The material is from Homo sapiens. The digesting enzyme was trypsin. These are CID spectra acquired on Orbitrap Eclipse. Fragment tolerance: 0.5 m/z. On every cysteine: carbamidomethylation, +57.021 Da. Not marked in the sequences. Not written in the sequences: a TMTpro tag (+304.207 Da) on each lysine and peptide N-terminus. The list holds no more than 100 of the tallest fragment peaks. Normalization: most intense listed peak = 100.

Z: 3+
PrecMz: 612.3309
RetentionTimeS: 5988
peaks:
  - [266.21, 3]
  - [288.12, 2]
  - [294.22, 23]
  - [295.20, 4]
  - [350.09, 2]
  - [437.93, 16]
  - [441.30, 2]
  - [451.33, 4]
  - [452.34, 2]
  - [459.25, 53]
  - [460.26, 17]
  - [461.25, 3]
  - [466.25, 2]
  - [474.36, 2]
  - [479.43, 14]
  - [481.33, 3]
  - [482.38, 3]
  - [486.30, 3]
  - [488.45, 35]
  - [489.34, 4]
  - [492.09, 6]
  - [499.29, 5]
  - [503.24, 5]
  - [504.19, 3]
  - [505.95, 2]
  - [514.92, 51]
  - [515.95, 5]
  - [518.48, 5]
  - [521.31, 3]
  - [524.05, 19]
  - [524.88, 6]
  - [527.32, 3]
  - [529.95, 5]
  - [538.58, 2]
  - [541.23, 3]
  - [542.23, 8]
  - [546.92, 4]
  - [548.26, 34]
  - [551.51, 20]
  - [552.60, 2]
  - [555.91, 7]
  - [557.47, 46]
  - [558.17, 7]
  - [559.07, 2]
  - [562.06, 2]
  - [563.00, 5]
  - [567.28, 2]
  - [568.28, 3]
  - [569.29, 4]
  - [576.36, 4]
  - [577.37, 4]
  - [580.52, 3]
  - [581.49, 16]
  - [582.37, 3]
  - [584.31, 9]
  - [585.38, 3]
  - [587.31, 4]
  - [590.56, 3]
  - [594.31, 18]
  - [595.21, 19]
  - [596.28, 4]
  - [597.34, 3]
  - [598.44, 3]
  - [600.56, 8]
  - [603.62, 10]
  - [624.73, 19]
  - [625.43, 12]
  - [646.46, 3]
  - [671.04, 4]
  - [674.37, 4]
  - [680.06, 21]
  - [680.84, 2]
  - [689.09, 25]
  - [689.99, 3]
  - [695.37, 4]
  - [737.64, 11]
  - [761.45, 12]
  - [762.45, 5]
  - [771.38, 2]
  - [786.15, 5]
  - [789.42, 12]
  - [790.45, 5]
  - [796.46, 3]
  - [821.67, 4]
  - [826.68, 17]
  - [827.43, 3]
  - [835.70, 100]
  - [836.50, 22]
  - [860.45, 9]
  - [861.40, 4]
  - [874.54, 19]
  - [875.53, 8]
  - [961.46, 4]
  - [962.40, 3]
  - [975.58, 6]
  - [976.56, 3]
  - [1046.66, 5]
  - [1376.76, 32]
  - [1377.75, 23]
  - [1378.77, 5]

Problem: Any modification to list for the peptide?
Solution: No reportable modification.

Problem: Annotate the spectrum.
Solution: {"459.25": "y4", "587.31": "y5", "674.37": "y6", "789.42": "y7", "860.45": "y8", "961.46": "y9", "646.46": "b3", "761.45": "b4", "874.54": "b5", "437.93": "b5^2", "975.58": "b6", "488.45": "b6^2", "1046.66": "b7", "524.05": "b7^2", "581.49": "b8^2", "624.73": "b9^2", "1376.76": "b10", "689.09": "b10^2", "737.64": "b11^2", "835.70": "b13^2", "441.30": "y4-H2O", "514.92": "b7-H2O^2", "680.06": "b10-H2O^2", "826.68": "b13-H2O^2", "460.26": "y4 iso1", "762.45": "b4 iso1", "790.45": "y7 iso1", "861.40": "y8 iso1", "875.53": "b5 iso1", "976.56": "b6 iso1", "1377.75": "b10 iso1"}

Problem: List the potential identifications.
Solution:
#1 LDLDLTADSQPPVF | confident